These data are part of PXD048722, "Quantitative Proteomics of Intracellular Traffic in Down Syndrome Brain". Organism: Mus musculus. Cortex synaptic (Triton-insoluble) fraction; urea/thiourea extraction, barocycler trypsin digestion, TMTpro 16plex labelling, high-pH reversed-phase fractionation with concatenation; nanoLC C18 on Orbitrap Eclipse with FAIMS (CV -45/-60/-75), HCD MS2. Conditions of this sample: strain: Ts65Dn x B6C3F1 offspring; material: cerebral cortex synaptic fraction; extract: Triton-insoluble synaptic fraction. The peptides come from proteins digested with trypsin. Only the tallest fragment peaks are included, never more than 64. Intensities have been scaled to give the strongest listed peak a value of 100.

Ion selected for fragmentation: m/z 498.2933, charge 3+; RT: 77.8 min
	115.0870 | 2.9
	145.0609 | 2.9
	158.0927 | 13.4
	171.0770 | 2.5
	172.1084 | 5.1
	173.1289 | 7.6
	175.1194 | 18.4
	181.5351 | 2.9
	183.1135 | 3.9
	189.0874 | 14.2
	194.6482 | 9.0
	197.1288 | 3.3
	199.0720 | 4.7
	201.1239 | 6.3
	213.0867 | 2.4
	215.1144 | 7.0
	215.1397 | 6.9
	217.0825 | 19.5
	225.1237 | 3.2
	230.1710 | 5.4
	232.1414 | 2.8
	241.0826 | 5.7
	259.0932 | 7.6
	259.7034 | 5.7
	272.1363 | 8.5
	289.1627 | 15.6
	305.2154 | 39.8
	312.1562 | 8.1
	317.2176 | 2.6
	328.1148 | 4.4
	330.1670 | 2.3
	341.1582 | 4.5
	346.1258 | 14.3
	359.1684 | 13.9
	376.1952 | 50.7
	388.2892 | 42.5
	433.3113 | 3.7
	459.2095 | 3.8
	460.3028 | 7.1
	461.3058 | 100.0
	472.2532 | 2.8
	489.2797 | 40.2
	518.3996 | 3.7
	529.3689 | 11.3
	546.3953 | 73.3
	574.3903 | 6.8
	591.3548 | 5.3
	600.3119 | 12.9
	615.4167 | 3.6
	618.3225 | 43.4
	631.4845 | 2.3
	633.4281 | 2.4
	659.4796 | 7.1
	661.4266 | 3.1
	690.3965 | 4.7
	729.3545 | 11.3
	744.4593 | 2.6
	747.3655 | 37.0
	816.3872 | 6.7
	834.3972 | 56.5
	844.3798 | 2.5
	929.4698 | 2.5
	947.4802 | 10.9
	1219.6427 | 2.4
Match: LK[TMTpro]LSEELSGGR (confidence 99%)
Elemental formula: C58[13C]7H114N16[15N]2O21
Mass error: -0.1 ppm
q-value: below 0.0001
Source protein: Actin-related protein 3 (Actr3, Q99JY9)
Location: 347-357
Measured neutral mass: 1491.858 Da
Residues whose order the peaks leave open: none
Ions assigned: b2 (546.3953), y8 (834.3972), y4 (376.1952), y6 (618.3225), y5 (489.2797), whole tag (305.2154), y7 (747.3655), internal SE (217.0825), y1 (175.1194), y3 (289.1627), internal SEE (346.1258), internal SE-28 (189.0874), y4-17 (359.1684), y1-17 (158.0927), y6-18 (600.3119), b2-17 (529.3689), y7-18 (729.3545), y9 (947.4802), y3-17 (272.1363), internal LSE-18 (312.1562), internal LS-28 (173.1289), internal EE (259.0932), b3 (659.4796), y2-17 (215.1144), y8-18 (816.3872), internal LS (201.1239), internal EE-18 (241.0826), y10(2+) (690.3965), internal SE-18 (199.0720), internal SEE-18 (328.1148), internal LS-18 (183.1135), internal LSEE (459.2095), a2 (518.3996), internal K[TMTpro]LS-18 (615.4167), internal SG (145.0609), y5-17 (472.2532), y2 (232.1414), y9-18 (929.4698), internal K[TMTpro]LS (633.4281), internal LSE (330.1670), a3 (631.4845)